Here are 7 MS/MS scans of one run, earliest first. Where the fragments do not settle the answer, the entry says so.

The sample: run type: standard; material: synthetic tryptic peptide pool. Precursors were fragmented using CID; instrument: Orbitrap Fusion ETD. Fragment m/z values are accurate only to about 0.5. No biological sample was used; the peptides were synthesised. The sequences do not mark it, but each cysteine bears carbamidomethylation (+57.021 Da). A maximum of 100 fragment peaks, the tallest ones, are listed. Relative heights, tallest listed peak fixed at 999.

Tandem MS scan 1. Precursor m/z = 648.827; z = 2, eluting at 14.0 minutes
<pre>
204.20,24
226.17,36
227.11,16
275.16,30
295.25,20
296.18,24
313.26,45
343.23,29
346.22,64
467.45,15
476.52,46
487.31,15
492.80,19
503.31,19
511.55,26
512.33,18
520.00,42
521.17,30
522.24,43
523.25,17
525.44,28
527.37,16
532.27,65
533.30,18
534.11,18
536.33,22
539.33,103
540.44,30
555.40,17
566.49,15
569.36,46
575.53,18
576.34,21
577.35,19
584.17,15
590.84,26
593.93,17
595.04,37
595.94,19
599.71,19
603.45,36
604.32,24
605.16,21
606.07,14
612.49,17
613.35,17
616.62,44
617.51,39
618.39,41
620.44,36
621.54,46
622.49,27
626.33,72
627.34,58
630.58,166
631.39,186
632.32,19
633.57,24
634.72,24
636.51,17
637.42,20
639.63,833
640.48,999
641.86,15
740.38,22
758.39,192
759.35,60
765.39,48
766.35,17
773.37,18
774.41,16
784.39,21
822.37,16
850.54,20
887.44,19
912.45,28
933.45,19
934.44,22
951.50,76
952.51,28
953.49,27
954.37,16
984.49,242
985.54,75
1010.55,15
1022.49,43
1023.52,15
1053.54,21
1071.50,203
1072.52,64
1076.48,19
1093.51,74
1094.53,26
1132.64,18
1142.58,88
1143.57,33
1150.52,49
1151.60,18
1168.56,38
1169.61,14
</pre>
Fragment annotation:
204.20 y(2)
226.17 b(2)
275.16 y(3)
295.25 b(3)-H2O
296.18 b(3)-NH3
313.26 b(3)
346.22 y(4)
522.24 b(5)-NH3
523.25 b(5)-NH3 13C
532.27 y(6)
533.30 y(6) 13C
539.33 b(5)
540.44 b(5) 13C
618.39 b(6)-H2O
639.63 precursor-H2O 2+
740.38 y(8)-H2O
758.39 y(8)
759.35 y(8) 13C
765.39 b(7)
766.35 b(7) 13C
934.44 b(9)-NH3
951.50 b(9)
952.51 b(9) 13C
984.49 y(10)
985.54 y(10) 13C
1022.49 b(10)
1023.52 b(10) 13C
1053.54 y(11)-H2O
1071.50 y(11)
1072.52 y(11) 13C
1093.51 b(11)
1094.53 b(11) 13C
1142.58 y(12)
1143.57 y(12) 13C
1150.52 b(12)
1151.60 b(12) 13C
Suggested sequence: [Delta:H(2)C(2)]-KASPEPEGEAAGK (75%)

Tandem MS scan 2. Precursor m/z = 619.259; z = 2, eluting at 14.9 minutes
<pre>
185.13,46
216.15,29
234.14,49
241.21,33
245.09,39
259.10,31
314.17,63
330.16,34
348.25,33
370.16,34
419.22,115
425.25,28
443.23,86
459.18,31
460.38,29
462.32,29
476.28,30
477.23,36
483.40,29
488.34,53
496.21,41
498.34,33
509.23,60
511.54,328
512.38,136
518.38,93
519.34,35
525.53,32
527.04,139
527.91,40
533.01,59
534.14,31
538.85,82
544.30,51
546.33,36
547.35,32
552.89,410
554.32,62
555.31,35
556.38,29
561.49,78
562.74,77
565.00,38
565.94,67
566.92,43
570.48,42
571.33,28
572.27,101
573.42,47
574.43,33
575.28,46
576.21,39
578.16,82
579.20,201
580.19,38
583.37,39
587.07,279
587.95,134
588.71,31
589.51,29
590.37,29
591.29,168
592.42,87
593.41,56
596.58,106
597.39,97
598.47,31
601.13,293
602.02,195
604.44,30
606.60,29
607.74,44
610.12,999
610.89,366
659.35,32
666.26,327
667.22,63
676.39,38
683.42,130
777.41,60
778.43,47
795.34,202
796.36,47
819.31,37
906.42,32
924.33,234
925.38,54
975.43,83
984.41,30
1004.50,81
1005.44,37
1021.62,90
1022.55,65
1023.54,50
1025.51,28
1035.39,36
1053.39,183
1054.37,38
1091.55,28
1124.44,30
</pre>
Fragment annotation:
185.13 b(2)
245.09 y(2)-H2O
314.17 b(3)
419.22 y(3)
425.25 b(4)-H2O
443.23 b(4)
518.38 y(8)-H2O 2+
552.89 b(9) 2+
572.27 b(5)
573.42 b(5) 13C
579.20 y(4)
580.19 y(4) 13C
610.12 precursor-H2O 2+
659.35 b(6)
666.26 y(5)
667.22 y(5) 13C
795.34 y(6)
796.36 y(6) 13C
819.31 b(7)
906.42 y(7)-H2O
924.33 y(7)
925.38 y(7) 13C
975.43 b(8)
1035.39 y(8)-H2O
1053.39 y(8)
1054.37 y(8) 13C
1124.44 y(9)
Suggested sequence: LAEEESCRED (99%)
Intensity explained: 42% | Peptide ends: one end was not made by the enzyme | Residues whose order the peaks leave open: none

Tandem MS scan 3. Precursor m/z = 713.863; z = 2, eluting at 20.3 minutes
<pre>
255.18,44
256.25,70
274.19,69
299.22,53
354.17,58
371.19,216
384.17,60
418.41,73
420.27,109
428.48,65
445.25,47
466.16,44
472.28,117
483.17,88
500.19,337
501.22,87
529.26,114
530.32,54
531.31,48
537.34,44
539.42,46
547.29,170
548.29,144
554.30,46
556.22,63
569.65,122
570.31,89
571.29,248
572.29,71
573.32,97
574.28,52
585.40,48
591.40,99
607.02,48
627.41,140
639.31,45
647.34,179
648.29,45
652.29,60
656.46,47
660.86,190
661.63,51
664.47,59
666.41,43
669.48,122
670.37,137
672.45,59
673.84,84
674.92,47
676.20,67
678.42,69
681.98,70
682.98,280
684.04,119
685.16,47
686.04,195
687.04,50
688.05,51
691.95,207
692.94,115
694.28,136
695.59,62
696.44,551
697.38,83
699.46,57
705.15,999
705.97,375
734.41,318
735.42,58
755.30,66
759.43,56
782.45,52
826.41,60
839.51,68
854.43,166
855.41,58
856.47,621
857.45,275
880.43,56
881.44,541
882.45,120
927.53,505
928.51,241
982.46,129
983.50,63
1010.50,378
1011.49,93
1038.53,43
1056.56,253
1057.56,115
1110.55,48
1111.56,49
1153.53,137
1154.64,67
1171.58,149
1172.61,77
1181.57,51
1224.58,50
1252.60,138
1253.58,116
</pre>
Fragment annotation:
256.25 b(2)
299.22 y(3)-H2O
354.17 b(3)-NH3
371.19 b(3)
445.25 y(4)
472.28 a(4)
483.17 b(4)-NH3
500.19 b(4)
501.22 b(4) 13C
554.30 b(5)-NH3
571.29 b(5)
572.29 b(5) 13C
573.32 y(5)
591.40 b(11) 2+
672.45 y(6)
705.15 precursor-H2O 2+
755.30 b(7)
759.43 y(7)
826.41 a(8)
839.51 y(8)-NH3
854.43 b(8)
855.41 b(8) 13C
856.47 y(8)
857.45 y(8) 13C
927.53 y(9)
928.51 y(9) 13C
982.46 b(9)
983.50 b(9) 13C
1038.53 y(10)-H2O
1056.56 y(10)
1057.56 y(10) 13C
1110.55 b(10)
1171.58 y(11)
1172.61 y(11) 13C
1181.57 b(11)
1224.58 a(12)
1252.60 b(12)
1253.58 b(12) 13C
Suggested sequence: [Acetyl]-GRDEAPSVQQAAR (85%)
Intensity explained: 46% | Residues whose order the peaks leave open: G1-R2

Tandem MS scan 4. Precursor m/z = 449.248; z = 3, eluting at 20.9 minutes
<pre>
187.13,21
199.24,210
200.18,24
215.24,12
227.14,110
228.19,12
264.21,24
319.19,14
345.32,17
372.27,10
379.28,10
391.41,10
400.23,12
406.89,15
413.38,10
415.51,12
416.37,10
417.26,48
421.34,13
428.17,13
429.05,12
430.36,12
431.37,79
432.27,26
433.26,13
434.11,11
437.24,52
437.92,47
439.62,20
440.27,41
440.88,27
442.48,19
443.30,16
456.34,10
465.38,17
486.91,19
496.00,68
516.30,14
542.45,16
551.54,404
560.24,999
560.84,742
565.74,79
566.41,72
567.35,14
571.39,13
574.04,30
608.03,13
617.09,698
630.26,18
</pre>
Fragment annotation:
199.24 a(2)
227.14 b(2)
431.37 y(8) 2+
496.00 y(9) 2+
560.24 y(10) 2+
617.09 y(11) 2+
Suggested sequence: IIEEGDKEIATK (99%)
Intensity explained: 51% | Peptide ends: one end was not made by the enzyme | Residues whose order the peaks leave open: G5-K12

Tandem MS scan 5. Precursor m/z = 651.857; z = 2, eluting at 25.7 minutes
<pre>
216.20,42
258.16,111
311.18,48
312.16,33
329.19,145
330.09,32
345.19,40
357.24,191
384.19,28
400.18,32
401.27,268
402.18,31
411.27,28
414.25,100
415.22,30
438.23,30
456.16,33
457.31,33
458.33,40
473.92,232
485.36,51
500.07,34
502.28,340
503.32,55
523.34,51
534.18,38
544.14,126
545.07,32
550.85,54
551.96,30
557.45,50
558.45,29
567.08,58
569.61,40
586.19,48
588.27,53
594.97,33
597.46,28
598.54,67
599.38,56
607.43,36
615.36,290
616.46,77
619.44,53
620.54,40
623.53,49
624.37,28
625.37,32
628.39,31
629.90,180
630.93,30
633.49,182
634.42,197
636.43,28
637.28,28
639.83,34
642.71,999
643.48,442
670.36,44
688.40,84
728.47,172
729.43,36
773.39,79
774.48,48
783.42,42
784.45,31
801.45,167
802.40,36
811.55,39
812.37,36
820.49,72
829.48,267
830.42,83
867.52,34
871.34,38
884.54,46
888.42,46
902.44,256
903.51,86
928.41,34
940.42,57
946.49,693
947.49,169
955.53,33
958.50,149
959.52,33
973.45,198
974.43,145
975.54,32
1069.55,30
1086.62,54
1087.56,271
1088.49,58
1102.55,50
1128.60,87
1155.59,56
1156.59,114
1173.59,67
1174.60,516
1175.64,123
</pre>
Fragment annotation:
216.20 b(2)
345.19 b(3)
384.19 y(3)-NH3
401.27 y(3)
402.18 y(3) 13C
456.16 b(4)-H2O
502.28 y(4)
503.32 y(4) 13C
615.36 y(5)
616.46 y(5) 13C
642.71 precursor-H2O 2+
670.36 b(6)-H2O
688.40 b(6)
728.47 y(6)
729.43 y(6) 13C
783.42 b(7)-H2O
801.45 b(7)
802.40 b(7) 13C
811.55 y(7)-H2O
829.48 y(7)
830.42 y(7) 13C
884.54 b(8)-H2O
902.44 b(8)
903.51 b(8) 13C
958.50 y(8)
959.52 y(8) 13C
1069.55 y(9)-H2O
1087.56 y(9)
1088.49 y(9) 13C
1128.60 b(10)
1156.59 y(10)-H2O
1174.60 y(10)
1175.64 y(10) 13C
Suggested sequence: KSEETLLTPER (90%)
Intensity explained: 48% | Peptide ends: one end was not made by the enzyme | Residues whose order the peaks leave open: P9-E10

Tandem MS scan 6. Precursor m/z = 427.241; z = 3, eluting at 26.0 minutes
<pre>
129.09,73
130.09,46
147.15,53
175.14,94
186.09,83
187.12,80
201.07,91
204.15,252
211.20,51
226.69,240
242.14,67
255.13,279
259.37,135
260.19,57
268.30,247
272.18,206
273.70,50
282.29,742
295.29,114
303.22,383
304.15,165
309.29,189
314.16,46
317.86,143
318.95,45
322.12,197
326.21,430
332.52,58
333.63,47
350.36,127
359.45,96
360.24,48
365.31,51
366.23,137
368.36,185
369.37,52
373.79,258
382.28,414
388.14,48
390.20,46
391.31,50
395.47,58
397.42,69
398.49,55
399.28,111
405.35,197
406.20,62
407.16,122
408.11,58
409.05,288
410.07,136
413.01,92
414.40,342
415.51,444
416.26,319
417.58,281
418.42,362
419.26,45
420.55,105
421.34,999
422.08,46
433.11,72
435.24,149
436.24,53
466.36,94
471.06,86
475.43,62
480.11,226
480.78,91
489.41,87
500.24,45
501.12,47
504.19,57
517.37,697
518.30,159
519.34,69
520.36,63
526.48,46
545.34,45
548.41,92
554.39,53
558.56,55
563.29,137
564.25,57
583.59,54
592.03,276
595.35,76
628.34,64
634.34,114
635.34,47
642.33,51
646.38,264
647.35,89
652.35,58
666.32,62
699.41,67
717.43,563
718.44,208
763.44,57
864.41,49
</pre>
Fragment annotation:
129.09 y(1)-H2O
147.15 y(1)
186.09 y(2)-H2O
204.15 y(2)
259.37 y(5) 2+
282.29 b(5) 2+
303.22 y(3)
317.86 b(6) 2+
322.12 b(3)
359.45 y(7) 2+
366.23 y(10) 3+
382.28 b(7) 2+
399.28 y(4)-NH3
414.40 y(8)-H2O 2+
416.26 y(4)
421.34 precursor-H2O 3+
435.24 b(4)
436.24 b(4) 13C
489.41 b(9) 2+
517.37 y(5)
518.30 y(5) 13C
545.34 b(5)-H2O
548.41 y(10) 2+
563.29 b(5)
564.25 b(5) 13C
592.03 y(11) 2+
634.34 b(6)
635.34 b(6) 13C
646.38 y(6)
647.35 y(6) 13C
717.43 y(7)
718.44 y(7) 13C
763.44 b(7)
864.41 b(8)
Suggested sequence: PSHLQAETLVGK (99%)
Intensity explained: 51% | Peptide ends: one end was not made by the enzyme | Residues whose order the peaks leave open: none

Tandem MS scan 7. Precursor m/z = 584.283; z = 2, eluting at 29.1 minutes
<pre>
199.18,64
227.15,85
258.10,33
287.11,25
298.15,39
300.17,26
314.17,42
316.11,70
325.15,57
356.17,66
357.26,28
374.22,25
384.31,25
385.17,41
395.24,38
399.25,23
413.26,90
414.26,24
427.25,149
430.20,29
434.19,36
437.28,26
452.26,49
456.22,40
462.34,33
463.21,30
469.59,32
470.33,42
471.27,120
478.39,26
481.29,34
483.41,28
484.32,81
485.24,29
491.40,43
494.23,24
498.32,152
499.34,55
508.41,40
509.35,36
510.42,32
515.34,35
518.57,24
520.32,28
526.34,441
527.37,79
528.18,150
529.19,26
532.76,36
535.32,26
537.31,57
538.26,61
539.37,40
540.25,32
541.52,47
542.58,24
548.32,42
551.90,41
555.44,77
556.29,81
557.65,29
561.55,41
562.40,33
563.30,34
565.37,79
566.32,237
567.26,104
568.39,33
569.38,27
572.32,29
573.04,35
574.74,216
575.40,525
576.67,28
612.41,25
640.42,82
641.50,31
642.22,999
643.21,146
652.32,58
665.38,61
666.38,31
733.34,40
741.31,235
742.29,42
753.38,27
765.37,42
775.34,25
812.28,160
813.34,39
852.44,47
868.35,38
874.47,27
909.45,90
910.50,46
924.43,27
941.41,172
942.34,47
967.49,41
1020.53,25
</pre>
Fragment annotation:
199.18 a(2)
227.15 b(2)
316.11 y(2)
356.17 b(3)
399.25 a(4)
427.25 b(4)
471.27 y(9) 2+
498.32 a(5)
526.34 b(5)
527.37 b(5) 13C
528.18 y(4)
529.19 y(4) 13C
565.37 b(6)-H2O
566.32 b(6)-NH3
567.26 b(6)-NH3 13C
575.40 precursor-H2O 2+
640.42 b(7)
641.50 b(7) 13C
642.22 y(6)
643.21 y(6) 13C
741.31 y(7)
742.29 y(7) 13C
812.28 y(8)
813.34 y(8) 13C
852.44 b(9)
941.41 y(9)
942.34 y(9) 13C
Suggested sequence: LLEAVGGPDCH (99%)
Intensity explained: 59% | Peptide ends: one end was not made by the enzyme | Residues whose order the peaks leave open: P8-D9, C10-H11